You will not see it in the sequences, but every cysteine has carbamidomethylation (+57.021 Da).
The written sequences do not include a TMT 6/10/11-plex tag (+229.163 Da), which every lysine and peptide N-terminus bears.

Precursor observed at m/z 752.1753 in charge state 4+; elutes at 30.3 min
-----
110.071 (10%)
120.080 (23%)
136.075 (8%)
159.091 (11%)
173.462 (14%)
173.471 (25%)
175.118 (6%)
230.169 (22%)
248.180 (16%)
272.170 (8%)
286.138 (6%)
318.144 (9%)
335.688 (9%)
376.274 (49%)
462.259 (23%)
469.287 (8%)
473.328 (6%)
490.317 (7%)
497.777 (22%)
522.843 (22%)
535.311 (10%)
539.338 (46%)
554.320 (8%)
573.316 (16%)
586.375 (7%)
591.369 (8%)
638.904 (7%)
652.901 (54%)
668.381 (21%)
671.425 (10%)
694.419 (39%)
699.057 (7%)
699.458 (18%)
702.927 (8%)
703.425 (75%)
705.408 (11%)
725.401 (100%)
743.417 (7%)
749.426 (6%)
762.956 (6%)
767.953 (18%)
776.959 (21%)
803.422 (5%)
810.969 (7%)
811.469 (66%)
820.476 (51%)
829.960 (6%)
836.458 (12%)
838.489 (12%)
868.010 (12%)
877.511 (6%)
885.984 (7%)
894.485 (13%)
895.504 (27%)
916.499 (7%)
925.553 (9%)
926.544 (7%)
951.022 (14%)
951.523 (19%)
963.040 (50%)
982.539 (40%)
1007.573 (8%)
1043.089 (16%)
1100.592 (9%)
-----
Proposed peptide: KVTVTGPYTFSIGDVSGLGEYK - confident, 99%
Calculated monoisotopic mass: 3004.6730 Da; Precursor mass error: -0.3 ppm; Explained intensity: 64%; Bond coverage: 13 of 21; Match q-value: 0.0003; Order taken from the database: K1-G6, P7-Y8, I12-D14
Matched peaks:
  376.274 y1
  539.338 y2
  668.381 y3
  725.401 y4
  838.489 y5
  895.504 y6
  982.539 y7
  522.843 b6(2+)
  652.901 b8(2+)
  703.425 b9(2+)
  776.959 b10(2+)
  820.476 b11(2+)
  963.040 b14(2+)
  694.419 b9-H2O(2+)
  767.953 b10-H2O(2+)
  811.469 b11-H2O(2+)
  868.010 b12-H2O(2+)
  286.138 internal-IGD
  318.144 internal-GPY
  120.080 F immonium
  136.075 Y immonium
  230.169 tag ion

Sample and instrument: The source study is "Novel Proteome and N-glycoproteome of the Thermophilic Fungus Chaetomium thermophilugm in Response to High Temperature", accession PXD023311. This sample is of Thermochaetoides thermophila origin. Experimental condition: strain: CGMCC 3.17990; material: mycelium; medium: CCM medium; time: 3 days growth; temperature: 30, 50 and 55 °C mixed in one TMT set; fraction: 18. Peptides were generated by digestion with trypsin. Recorded with HCD fragmentation (instrument: Q Exactive Plus).